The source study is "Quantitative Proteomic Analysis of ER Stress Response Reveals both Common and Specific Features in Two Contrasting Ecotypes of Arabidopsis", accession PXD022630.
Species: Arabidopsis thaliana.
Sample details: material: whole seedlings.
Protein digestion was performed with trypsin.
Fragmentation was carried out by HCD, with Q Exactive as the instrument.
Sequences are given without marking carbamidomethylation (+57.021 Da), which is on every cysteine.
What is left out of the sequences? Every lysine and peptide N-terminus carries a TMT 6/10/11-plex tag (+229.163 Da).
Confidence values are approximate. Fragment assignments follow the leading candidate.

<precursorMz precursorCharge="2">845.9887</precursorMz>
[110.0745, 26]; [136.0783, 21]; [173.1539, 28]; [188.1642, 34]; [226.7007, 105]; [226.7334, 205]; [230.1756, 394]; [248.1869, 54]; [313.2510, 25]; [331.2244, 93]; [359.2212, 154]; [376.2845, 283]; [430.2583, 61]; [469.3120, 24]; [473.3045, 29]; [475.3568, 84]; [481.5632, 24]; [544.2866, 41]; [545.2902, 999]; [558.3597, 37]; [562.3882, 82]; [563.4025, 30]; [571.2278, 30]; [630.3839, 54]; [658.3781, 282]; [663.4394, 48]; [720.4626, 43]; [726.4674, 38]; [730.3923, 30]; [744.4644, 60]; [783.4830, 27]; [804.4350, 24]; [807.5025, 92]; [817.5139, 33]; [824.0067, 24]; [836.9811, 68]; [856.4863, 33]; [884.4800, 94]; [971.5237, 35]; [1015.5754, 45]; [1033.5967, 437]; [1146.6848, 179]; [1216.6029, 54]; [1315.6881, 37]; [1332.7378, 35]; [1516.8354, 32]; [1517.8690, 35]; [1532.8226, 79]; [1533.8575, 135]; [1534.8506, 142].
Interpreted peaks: [(545.2902, "b3"), (1033.5967, "y8"), (230.1756, "whole tag"), (376.2845, "y1"), (658.3781, "b4"), (1146.6848, "y9"), (359.2212, "b1"), (884.4800, "b6"), (331.2244, "a1"), (807.5025, "y6"), (475.3568, "y2"), (562.3882, "y3"), (836.9811, "parent-18^2+"), (430.2583, "b2"), (1216.6029, "b10"), (630.3839, "a4"), (663.4394, "y4"), (1015.5754, "y8-18"), (720.4626, "y5"), (1315.6881, "b11"), (971.5237, "b7"), (1332.7378, "y11"), (856.4863, "a6")]
Candidate: EADLPESGTSVK
P(correct): 0.99
Modifications: only the fixed ones | Precursor error: +25.9 ppm | Matched intensity: 73% | Bonds covered: 10 of 11 | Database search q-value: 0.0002 | Observed mass: 1689.963 Da